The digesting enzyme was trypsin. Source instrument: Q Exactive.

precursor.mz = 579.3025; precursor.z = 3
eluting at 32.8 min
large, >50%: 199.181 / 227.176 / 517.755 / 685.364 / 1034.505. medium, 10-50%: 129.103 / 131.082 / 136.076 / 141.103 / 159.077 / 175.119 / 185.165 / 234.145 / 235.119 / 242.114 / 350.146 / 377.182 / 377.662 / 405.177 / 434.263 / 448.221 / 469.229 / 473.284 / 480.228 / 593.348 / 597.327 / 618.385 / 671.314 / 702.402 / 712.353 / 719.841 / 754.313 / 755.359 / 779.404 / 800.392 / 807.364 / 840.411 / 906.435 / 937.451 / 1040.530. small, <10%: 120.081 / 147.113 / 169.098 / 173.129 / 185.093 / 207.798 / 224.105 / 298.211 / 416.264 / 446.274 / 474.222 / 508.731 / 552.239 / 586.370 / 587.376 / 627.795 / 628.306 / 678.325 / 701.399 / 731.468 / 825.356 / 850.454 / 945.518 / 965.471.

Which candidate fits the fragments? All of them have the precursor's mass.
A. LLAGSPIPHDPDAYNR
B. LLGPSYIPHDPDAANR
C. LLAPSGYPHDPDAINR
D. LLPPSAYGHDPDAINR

Answer: C

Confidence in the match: 99%
Marked peaks:
- 136.08: imm(Y)
- 141.10: int AP-CO
- 169.10: int AP
- 175.12: y1
- 185.09: int PS
- 199.18: a2
- 224.11: int PSG-H2O
- 227.18: b2
- 235.12: int PH
- 242.11: int PSG
- 298.21: b3
- 350.15: int PHD
- 405.18: int PSGY
- 469.23: y8(2+)
- 473.28: y4
- 480.23: y13(3+)
- 517.76: y9(2+)
- 627.80: y11(2+)
- 671.31: y12(2+)
- 685.36: y6
- 719.84: y13(2+)
- 755.36: y14(2+)
- 800.39: y7
- 937.45: y8
- 1034.51: y9
Another precursor seems to contribute: ASGDTDAKYHQVSLGADYSLSK/4 at m/z 579.03, with y1 147.11, b2 159.08, y2 234.15, y4 434.26, y5 597.33, y6 712.35, y8 840.41, y10 1040.53